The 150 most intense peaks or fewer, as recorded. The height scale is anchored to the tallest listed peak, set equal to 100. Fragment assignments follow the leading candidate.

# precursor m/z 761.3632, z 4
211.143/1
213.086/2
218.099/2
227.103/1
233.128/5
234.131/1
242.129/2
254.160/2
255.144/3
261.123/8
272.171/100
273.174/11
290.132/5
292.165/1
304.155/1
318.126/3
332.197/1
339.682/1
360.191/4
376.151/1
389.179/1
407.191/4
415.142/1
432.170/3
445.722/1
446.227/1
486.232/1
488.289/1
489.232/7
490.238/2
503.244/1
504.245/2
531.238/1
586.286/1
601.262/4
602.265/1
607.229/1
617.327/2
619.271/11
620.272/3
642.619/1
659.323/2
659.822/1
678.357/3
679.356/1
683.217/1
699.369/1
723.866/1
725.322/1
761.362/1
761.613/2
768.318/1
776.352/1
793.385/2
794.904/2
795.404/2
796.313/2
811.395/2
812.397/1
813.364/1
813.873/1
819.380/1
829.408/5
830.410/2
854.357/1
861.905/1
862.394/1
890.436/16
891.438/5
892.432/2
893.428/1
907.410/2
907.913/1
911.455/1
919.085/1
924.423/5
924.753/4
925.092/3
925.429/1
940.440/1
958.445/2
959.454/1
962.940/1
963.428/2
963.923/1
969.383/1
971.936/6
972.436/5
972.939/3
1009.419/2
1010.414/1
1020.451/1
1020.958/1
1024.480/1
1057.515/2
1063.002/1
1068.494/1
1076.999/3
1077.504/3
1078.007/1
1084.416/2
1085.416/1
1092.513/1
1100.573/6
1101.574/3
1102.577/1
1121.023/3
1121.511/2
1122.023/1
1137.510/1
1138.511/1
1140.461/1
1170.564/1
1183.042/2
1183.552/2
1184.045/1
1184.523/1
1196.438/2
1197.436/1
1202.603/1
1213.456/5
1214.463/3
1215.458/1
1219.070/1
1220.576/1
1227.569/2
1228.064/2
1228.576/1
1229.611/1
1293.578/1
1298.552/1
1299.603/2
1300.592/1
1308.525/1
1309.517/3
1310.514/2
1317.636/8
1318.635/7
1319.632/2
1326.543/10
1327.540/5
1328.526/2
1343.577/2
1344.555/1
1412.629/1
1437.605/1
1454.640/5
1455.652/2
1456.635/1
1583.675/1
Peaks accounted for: 272.171 (y2); 890.436 (y7); 619.271 (PDYKD internal); 273.174 (y2 13C); 1326.543 (b11); 261.123 (PY internal); 489.232 (PYVE internal); 971.936 (b16^2); 1100.573 (y9); 1327.540 (b11 13C); 891.438 (y7 13C); 233.128 (PY-CO internal); 1213.456 (b10); 290.132 (a2); 972.436 (b16^2 13C); 1454.640 (b12); 924.423 (b23^3); 924.753 (b23^3 13C); 360.191 (PYV internal); 407.191 (DYK internal); 1309.517 (b11-NH3); 432.170 (b3); 1214.463 (b10 13C); 678.357 (y5); 255.144 (y2-NH3); 1101.574 (y9 13C); 972.939 (b16^2 13C2); 318.126 (b2); 1077.504 (b18^2 13C); 620.272 (PDYKD internal 13C); 925.092 (b23^3 13C2); 1076.999 (b18^2); 793.385 (y6); 1084.416 (b9); 1455.652 (b12 13C); 963.428 (b16-NH3^2); 794.904 (y13^2); 504.245 (PDYK internal); 1183.552 (b20^2 13C); 907.410 (b15^2); 254.160 (y2-H2O); 795.404 (y13^2 13C); 213.086 (PD internal); 1310.514 (b11-NH3 13C); 1183.042 (b20^2); 490.238 (PYVE internal 13C); 1196.438 (b10-NH3); 761.613 (precursor^4 13C); 445.722 (y7^2); 376.151 (PDY internal); 699.369 (PYVEPL internal); 1229.611 (y10); 292.165 (YK internal); 925.429 (b23^3 13C3); 969.383 (b8); 1215.458 (b10 13C2); 854.357 (b7); 761.362 (precursor^4); 503.244 (a4); 1078.007 (b18^2 13C2); 1020.958 (b17^2 13C); 1298.552 (a11); 963.923 (b16-NH3^2 13C); 586.286 (PYVEP internal); 776.352 (b13^2); 1184.045 (b20^2 13C2); 725.322 (b6); 1020.451 (b17^2); 907.913 (b15^2 13C); 607.229 (b10^2); 234.131 (PY-CO internal 13C); 1068.494 (b18-NH3^2); 1437.605 (b12-NH3); 962.940 (b16-H2O^2); 679.356 (y5 13C); 415.142 (b3-NH3); 488.289 (KPYV internal); 1085.416 (b9 13C); 1197.436 (b10-NH3 13C); 1308.525 (b11-H2O); 531.238 (b4); 211.143 (PL internal); 227.103 (EP internal); 1102.577 (y9 13C2); 339.682 (y5^2); 446.227 (y7^2 13C)
Peptide: WMNVGHEDDELKPYVEPLPDYKDPR
Estimated confidence: near certain, 99%
Theoretical neutral mass: 3041.4229 Da
Precursor mass error: +0.3 ppm
Matched intensity: 77%
Bonds covered: 18 of 24
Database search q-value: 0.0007
Taxon: Homo sapiens
Precursor neutral mass: 3041.424 Da
Stretches of unproven order: W1-M2, G5-H6, Y14-V15, Y21-D23, P24-R25

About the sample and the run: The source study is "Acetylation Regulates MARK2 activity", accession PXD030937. The sample analysed here came from Homo sapiens. Recorded for this sample: strain: 293A; material: immunopurified MARK2 gel band from transfected cells; genotype: MARK2-K82R (kinase inactive) overexpression. The peptides come from proteins digested with trypsin. The mass spectrometer used was Q Exactive HF, with HCD as the fragmentation method.